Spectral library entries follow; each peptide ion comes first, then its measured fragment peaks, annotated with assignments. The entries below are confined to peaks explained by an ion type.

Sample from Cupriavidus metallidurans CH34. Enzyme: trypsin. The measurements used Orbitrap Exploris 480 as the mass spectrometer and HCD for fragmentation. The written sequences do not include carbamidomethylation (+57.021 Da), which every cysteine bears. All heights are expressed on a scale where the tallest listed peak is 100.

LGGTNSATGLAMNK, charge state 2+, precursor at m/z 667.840
143.118	21	a2
147.113	48	y1
159.077	24	internal GT
171.112	72	b2
198.088	18	internal TN-18
216.098	39	internal TN
228.134	38	b3
242.148	14	internal GLA
244.130	36	y2-17
261.156	91	y2
273.119	16	internal GTN
311.173	25	b4-18
329.181	23	b4
392.196	67	y3
463.232	81	y4
633.338	85	y6
717.356	16	y7-17
734.388	100	y7
787.406	17	y8-18
805.420	82	y8
892.444	86	y9
989.457	16	y10-17
1006.501	47	y10
1221.587	38	y13
Assignment confidence: 0.99